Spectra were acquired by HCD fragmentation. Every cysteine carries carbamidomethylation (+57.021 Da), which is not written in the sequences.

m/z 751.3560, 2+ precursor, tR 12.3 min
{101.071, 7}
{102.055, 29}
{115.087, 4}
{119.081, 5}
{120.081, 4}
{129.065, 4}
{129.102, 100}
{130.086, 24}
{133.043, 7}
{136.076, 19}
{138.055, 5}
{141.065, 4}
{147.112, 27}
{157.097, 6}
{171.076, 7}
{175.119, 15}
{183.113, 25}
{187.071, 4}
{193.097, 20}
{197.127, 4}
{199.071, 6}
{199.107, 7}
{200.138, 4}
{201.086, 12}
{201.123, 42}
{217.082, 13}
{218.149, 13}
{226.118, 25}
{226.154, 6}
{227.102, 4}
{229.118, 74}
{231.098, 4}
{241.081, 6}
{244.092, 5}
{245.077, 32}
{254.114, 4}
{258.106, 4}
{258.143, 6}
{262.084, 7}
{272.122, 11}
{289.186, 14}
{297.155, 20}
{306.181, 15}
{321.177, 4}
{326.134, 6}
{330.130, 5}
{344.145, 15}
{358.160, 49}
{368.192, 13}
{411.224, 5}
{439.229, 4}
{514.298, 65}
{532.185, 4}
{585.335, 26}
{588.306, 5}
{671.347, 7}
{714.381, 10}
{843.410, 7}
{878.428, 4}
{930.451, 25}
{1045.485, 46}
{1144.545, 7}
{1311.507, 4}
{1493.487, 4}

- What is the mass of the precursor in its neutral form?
  Subtract 1.00728 from the m/z and multiply the result by 2: 1500.697 Da.

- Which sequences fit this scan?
  IDEVDSEEAPQAAK
Confidence in the match: 0.99
Other contenders: none in contention

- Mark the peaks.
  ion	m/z
Q immonium	101.07
E immonium	102.06
y(1)-H2O+	129.10
y(1)-NH3+	130.09
y(1)+	147.11
int(SE-H2O)	199.07
y(2)-H2O+	200.14
int(EA)	201.09
a(2)+	201.12
int(SE)	217.08
y(2)+	218.15
int(PQ)	226.12
b(2)+	229.12
int(DE)	245.08
y(3)+	289.19
int(APQ)	297.16
int(DEV-H2O)	326.13
int(EEA)	330.13
int(DEV)	344.15
b(3)+	358.16
int(APQA)	368.19
y(5)+	514.30
y(6)+	585.34
y(7)+	714.38
y(8)+	843.41
y(9)+	930.45
y(10)+	1045.49
y(11)+	1144.55

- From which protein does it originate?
  Taperin (TPRN, Q4KMQ1), residues 458 to 471.

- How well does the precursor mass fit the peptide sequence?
  Computed m/z 751.3545, giving +2.0 ppm error.

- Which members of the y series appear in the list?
  y1, y2, y3, y5, y6, y7, y8, y9, y10 and y11.